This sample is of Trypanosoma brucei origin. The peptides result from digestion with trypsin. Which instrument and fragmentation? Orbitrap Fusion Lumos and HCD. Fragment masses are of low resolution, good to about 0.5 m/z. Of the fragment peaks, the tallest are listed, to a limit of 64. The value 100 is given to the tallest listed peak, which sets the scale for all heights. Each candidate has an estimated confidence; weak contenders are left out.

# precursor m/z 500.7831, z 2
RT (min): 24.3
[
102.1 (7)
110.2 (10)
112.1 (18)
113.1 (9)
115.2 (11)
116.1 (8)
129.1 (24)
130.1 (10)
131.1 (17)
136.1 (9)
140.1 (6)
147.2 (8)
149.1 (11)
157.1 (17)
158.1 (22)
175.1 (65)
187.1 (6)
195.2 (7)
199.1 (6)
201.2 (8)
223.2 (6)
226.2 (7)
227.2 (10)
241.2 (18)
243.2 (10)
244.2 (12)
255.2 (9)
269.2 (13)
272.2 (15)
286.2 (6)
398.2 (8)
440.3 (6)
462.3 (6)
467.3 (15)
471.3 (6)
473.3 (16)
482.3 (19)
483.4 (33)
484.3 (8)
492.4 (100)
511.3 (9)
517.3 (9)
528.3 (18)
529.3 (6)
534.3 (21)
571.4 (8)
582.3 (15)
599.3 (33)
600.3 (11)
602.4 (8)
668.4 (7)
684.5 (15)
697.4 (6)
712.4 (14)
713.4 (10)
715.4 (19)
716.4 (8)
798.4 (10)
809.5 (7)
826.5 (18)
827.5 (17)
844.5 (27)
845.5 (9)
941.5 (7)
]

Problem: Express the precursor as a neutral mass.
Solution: Using (m/z − 1.00728) × 2, the mass is 999.552 Da.

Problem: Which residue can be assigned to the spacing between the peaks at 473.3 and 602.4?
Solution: A difference of 129.1 is observed; it matches glutamate (E), residue mass 129.0.

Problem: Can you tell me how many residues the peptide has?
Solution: Length: 8 residues.

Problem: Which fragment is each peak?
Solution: {"175.1": "y1", "473.3": "y4", "602.4": "y5", "715.4": "y6", "844.5": "y7", "286.2": "b2", "528.3": "b4", "599.3": "b5", "712.4": "b6", "826.5": "b7", "157.1": "y1-H2O", "158.1": "y1-NH3", "272.2": "y2-NH3", "697.4": "y6-H2O", "269.2": "b2-NH3", "511.3": "b4-NH3", "582.3": "b5-NH3", "809.5": "b7-NH3", "129.1": "a1", "571.4": "a5", "684.5": "a6", "798.4": "a7", "529.3": "b4 isotope", "600.3": "b5 isotope", "716.4": "y6 isotope", "845.5": "y7 isotope"}

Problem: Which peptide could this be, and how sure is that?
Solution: RELEAINR, 99%

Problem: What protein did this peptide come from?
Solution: ATP-dependent 6-phosphofructokinase (pfk, O15648), residues 468 to 475.